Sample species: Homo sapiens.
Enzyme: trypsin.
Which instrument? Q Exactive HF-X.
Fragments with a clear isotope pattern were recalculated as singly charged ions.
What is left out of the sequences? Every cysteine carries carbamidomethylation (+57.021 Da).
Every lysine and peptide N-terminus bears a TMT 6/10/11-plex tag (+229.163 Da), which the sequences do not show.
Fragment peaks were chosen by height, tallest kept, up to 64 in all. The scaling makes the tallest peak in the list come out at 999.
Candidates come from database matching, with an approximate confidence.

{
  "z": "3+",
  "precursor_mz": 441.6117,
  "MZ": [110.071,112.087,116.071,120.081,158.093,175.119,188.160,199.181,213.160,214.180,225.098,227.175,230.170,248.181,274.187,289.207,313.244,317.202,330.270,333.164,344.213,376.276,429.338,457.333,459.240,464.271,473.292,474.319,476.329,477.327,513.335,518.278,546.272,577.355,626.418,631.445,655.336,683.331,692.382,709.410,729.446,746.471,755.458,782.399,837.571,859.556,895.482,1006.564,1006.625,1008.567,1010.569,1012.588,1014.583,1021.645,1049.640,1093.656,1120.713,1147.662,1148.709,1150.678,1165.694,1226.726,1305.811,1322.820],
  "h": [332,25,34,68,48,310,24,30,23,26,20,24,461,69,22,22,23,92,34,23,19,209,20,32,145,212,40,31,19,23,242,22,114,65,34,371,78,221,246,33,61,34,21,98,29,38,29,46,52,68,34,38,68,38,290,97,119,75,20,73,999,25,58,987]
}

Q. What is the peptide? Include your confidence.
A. SFIDKVR - 0.99

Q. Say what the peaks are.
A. y1 at 175.119, y2 at 274.187, y3 at 631.445, y4 at 746.471, y5 at 859.556, y6 at 1006.625, b1 at 317.202, b2 at 464.271, b3 at 577.355, b4 at 692.382, b5 at 1049.640, b6 at 1148.709, y1-NH3 at 158.093, y4-NH3 at 729.446, a1 at 289.207, a5 at 1021.645, a6 at 1120.713, prec at 1322.820, Imm-R-NH3 at 112.087, Imm-F at 120.081, intact tag at 230.170